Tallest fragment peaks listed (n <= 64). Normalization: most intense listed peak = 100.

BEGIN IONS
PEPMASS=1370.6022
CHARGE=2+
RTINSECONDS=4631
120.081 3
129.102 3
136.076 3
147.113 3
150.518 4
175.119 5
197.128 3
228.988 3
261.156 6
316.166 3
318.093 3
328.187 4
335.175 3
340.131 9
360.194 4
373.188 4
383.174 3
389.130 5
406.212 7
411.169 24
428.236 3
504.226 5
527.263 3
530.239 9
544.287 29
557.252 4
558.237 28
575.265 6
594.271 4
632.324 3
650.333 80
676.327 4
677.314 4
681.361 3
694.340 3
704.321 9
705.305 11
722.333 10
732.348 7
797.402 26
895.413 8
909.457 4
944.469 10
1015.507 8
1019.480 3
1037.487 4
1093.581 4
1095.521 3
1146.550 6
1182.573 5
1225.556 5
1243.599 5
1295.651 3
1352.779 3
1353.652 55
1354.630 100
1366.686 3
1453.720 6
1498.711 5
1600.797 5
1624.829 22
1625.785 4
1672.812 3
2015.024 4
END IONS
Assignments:
- 147.113: y(1)+
- 261.156: y(2)+
- 544.287: y(4)+
- 732.348: y(6)+
- 895.413: y(7)+
- 1095.521: y(9)+
- 1182.573: y(10)+
- 1295.651: y(11)+
- 1366.686: y(12)+
- 1453.720: y(13)+
- 1600.797: y(14)+
- 318.093: b(3)+
- 389.130: b(4)+
- 129.102: y(1)-H2O+
- 527.263: y(4)-NH3+
- 120.081: F immonium
- 136.076: Y immonium
Suggested sequence: DSDAVGM[+15.9949]M[+15.9949]ETAFSALSSIYGMPWNK
Reliability: confident
Modifications: oxidation on M7 and oxidation on M8
Mass error: +1.2 ppm
Bond coverage: 13 of 24
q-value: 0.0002

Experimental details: Experimental condition: organism: Metallosphaera javensis; material: whole cells; treatment: none (host monoculture). For digestion, trypsin was used. The mass spectrometer used was Orbitrap Exploris 480, with HCD as the fragmentation method.